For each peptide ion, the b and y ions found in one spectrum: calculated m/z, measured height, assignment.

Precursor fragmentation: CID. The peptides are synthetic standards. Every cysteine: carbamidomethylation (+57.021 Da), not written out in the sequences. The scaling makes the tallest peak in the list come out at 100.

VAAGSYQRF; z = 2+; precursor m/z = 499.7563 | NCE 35
166.086	3	y1
171.113	29	b2
242.150	15	b3
299.171	7	b4
307.158	1	y4²⁺
322.187	17	y2
350.674	5	y5²⁺
379.185	3	y6²⁺
386.203	8	b5
414.704	100	y7²⁺
417.217	33	b8²⁺
450.222	39	y8²⁺
450.246	39	y3
549.267	7	b6
613.309	38	y4
677.325	7	b7
700.341	24	y5
757.363	55	y6
828.400	93	y7
833.426	5	b8
899.437	9	y8

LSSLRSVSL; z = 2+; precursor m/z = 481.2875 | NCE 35
201.123	25	b2
219.134	60	y2
279.174	1	b5²⁺
288.155	1	b3
318.202	2	y3
372.224	78	b7²⁺
381.229	13	y7²⁺
405.234	4	y4
415.740	17	b8²⁺
424.745	6	y8²⁺
557.341	11	b5
561.336	17	y5
644.373	6	b6
674.420	9	y6
743.441	100	b7
761.452	69	y7
830.473	27	b8
848.484	17	y8

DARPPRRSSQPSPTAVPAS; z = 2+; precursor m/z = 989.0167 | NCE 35
274.140	1	y3
343.172	5	b3
373.208	1	y4
440.225	1	b4
444.245	1	y5
512.276	1	b9²⁺
537.278	1	b5
545.293	1	y6
576.305	1	b10²⁺
624.831	1	b11²⁺
642.346	2	y7
668.347	1	b12²⁺
693.379	6	b6
716.874	1	b13²⁺
720.881	1	y14²⁺
729.378	1	y8
767.398	1	b14²⁺
769.408	1	y15²⁺
802.916	4	b15²⁺
817.934	16	y16²⁺
826.430	6	y9
849.480	9	b7
895.985	9	y17²⁺
900.977	12	b17²⁺
931.503	100	y18²⁺
936.495	52	b18²⁺
936.512	52	b8
954.489	7	y10
1023.544	1	b9
1041.521	1	y11
1128.553	2	y12
1151.603	2	b10
1248.656	1	b11
1284.654	9	y13
1335.688	1	b12
1432.740	1	b13
1440.755	1	y14
1533.788	1	b14
1537.808	1	y15
1604.825	1	b15
1634.861	8	y16

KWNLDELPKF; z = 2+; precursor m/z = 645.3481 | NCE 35
294.181	9	y2
315.182	3	b2
317.184	1	y5²⁺
329.171	1	b5²⁺
391.234	45	y3
393.693	1	b6²⁺
429.224	2	b3
431.239	1	y7²⁺
450.235	1	b7²⁺
488.261	1	y8²⁺
498.761	2	b8²⁺
504.318	14	y4
542.309	5	b4
562.809	6	b9²⁺
581.301	2	y9²⁺
633.361	18	y5
657.336	20	b5
748.388	10	y6
786.378	16	b6
861.472	6	y7
899.462	100	b7
975.515	18	y8
996.515	6	b8
1124.610	5	b9
1161.594	36	y9

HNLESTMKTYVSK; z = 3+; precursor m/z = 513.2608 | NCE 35
147.113	2	y1
167.110	1	y3²⁺
183.100	1	b3²⁺
234.145	14	y2
247.622	1	b4²⁺
248.642	1	y4²⁺
252.109	17	b2
291.138	1	b5²⁺
299.166	2	y5²⁺
333.213	7	y3
363.213	7	y6²⁺
365.193	7	b3
407.182	2	b7²⁺
428.733	11	y7²⁺
471.229	2	b8²⁺
479.257	5	y8²⁺
494.236	43	b4
496.277	27	y4
521.753	3	b9²⁺
522.773	19	y9²⁺
581.268	7	b5
587.295	9	y10²⁺
597.324	48	y5
603.285	7	b10²⁺
643.837	53	y11²⁺
652.819	13	b11²⁺
682.315	22	b6
696.335	10	b12²⁺
700.858	100	y12²⁺
725.419	24	y6
813.356	22	b7
856.460	8	y7
941.451	4	b8
957.507	2	y8
1042.499	1	b9
1044.539	4	y9
1173.582	3	y10
1205.562	1	b10
1304.630	1	b11

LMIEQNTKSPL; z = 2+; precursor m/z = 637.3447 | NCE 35
229.155	47	y2
245.132	10	b2
273.168	1	y5²⁺
316.187	24	y3
330.190	1	y6²⁺
358.216	4	b3
394.219	1	y7²⁺
444.282	8	y4
479.755	1	b8²⁺
487.258	4	b4
515.282	15	y9²⁺
523.271	3	b9²⁺
545.329	9	y5
571.797	17	b10²⁺
580.803	6	y10²⁺
615.317	8	b5
659.372	7	y6
729.360	4	b6
787.431	9	y7
830.408	9	b7
916.473	14	y8
958.503	36	b8
1029.557	15	y9
1045.535	100	b9
1142.587	1	b10
1160.598	1	y10

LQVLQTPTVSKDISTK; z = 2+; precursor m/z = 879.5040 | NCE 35
242.150	1	b2
248.160	1	y2
335.193	7	y3
341.218	16	b3
439.253	1	y8²⁺
448.277	12	y4
454.302	8	b4
538.303	5	y10²⁺
563.304	7	y5
582.361	6	b5
588.827	3	y11²⁺
598.356	2	b11²⁺
683.409	13	b6
691.398	6	y6
709.398	24	y13²⁺
712.411	3	b13²⁺
758.933	26	y14²⁺
778.430	23	y7
780.461	6	b7
806.451	10	b15²⁺
881.509	1	b8
978.547	4	y9
980.578	8	b9
1067.609	3	b10
1075.599	100	y10
1176.647	50	y11
1195.704	2	b11
1304.706	19	y12
1310.731	20	b12
1417.790	11	y13
1423.816	9	b13
1510.848	3	b14
1516.858	7	y14
1611.895	2	b15
1644.917	1	y15

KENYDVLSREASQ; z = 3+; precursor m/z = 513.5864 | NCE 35
147.076	1	y1
234.108	15	y2
258.145	1	b2
268.129	1	b4²⁺
295.648	1	y5²⁺
305.146	1	y3
325.643	1	b5²⁺
339.164	2	y6²⁺
372.188	1	b3
375.177	3	b6²⁺
395.706	6	y7²⁺
431.719	9	b7²⁺
434.188	2	y4
445.241	1	y8²⁺
475.235	4	b8²⁺
535.251	1	b4
553.285	4	b9²⁺
584.286	1	y10²⁺
590.289	3	y5
617.807	6	b10²⁺
641.307	1	y11²⁺
650.278	5	b5
653.325	100	b11²⁺
677.321	14	y6
696.841	56	b12²⁺
705.828	1	y12²⁺
749.346	18	b6
790.405	4	y7
862.430	2	b7
889.474	1	y8
949.463	1	b8
1004.501	1	y9
1105.564	1	b9

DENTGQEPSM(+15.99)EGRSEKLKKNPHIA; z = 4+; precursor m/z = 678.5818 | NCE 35
203.139	1	y2
219.129	1	y4²⁺
227.134	2	y6³⁺
245.077	21	b2
269.833	1	y7³⁺
276.150	1	y5²⁺
340.198	2	y3
350.226	1	y9³⁺
359.120	11	b3
393.240	1	y10³⁺
404.245	1	y7²⁺
422.251	1	y11³⁺
437.251	3	y4
460.167	41	b4
474.284	1	y12³⁺
493.291	5	y13³⁺
517.189	6	b5
524.835	8	y9²⁺
536.306	3	y14³⁺
551.294	3	y5
585.317	10	y15³⁺
589.356	7	y10²⁺
632.872	4	y11²⁺
635.615	1	b17³⁺
646.679	100	y17³⁺
678.313	1	b18³⁺
679.389	1	y6
721.011	6	b19³⁺
724.291	2	b13²⁺
739.434	10	y13²⁺
767.807	2	b14²⁺
774.290	13	b7
791.376	2	b21³⁺
807.484	2	y7
832.329	3	b15²⁺
837.063	6	b22³⁺
866.098	1	y23³⁺
871.343	3	b8
874.757	1	b23³⁺
877.473	1	y15²⁺
896.376	1	b16²⁺
920.568	2	y8
952.918	1	b17²⁺
958.375	1	b9
969.515	6	y17²⁺
1016.966	1	b18²⁺
1034.036	1	y18²⁺
1048.663	1	y9
1126.576	1	y20²⁺
1177.705	1	y10
1186.561	1	b21²⁺
1234.453	1	b11
1264.737	1	y11
1291.474	1	b12
1534.607	1	b14
1663.650	1	b15

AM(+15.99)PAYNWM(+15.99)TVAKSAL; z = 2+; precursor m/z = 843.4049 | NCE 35
290.171	1	y3
316.133	1	b3
345.213	1	y7²⁺
387.170	2	b4
418.266	4	y4
489.303	5	y5
550.233	3	b5
588.372	1	y6
650.324	1	y11²⁺
664.276	1	b6
689.419	3	y7
698.823	1	b12²⁺
734.369	100	y13²⁺
742.339	6	b13²⁺
777.858	12	b14²⁺
836.455	1	y8
850.355	1	b7
997.391	2	b8
1022.534	3	y9
1098.438	1	b9
1136.577	7	y10
1197.507	5	b10
1268.544	6	b11
1299.640	5	y11
1370.677	1	y12
1396.639	1	b12
1467.730	17	y13
1483.671	1	b13

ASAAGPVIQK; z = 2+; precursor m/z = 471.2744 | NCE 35
147.113	9	y1
159.076	7	b2
230.114	11	b3
275.171	12	y2
292.692	1	y5²⁺
301.151	30	b4
321.203	3	y6²⁺
356.721	5	y7²⁺
358.172	18	b5
388.255	14	y3
392.240	53	y8²⁺
435.756	14	y9²⁺
455.225	6	b6
487.324	2	y4
554.293	16	b7
584.377	53	y5
641.398	100	y6
667.377	12	b8
712.435	31	y7
783.472	26	y8
795.436	20	b9
870.504	1	y9

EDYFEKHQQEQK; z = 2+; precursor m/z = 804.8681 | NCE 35
245.077	1	b2
275.171	4	y2
399.199	1	y6²⁺
404.214	2	y3
408.140	5	b3
463.246	2	y7²⁺
475.206	1	b7²⁺
527.767	3	y8²⁺
532.273	7	y4
539.235	1	b8²⁺
555.209	3	b4
601.302	7	y9²⁺
603.265	1	b9²⁺
660.331	13	y5
667.786	5	b10²⁺
682.833	100	y10²⁺
684.251	29	b5
731.815	26	b11²⁺
797.390	86	y6
812.346	1	b6
925.485	23	y7
949.405	1	b7
1054.528	12	y8
1077.464	7	b8
1201.596	4	y9
1205.522	6	b9
1334.565	11	b10
1364.659	1	y10
1462.623	2	b11

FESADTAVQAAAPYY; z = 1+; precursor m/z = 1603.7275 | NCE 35
513.234	1	y4
550.214	1	b5
584.271	1	y5
651.262	1	b6
655.309	1	y6
722.299	2	b7
783.367	5	y7
821.368	2	b8
882.436	2	y8
949.426	4	b9
953.473	1	y9
1020.463	10	b10
1054.520	1	y10
1091.500	22	b11
1162.537	100	b12
1169.547	1	y11
1240.584	1	y12
1259.590	1	b13
1327.616	1	y13
1422.654	11	b14
1456.659	1	y14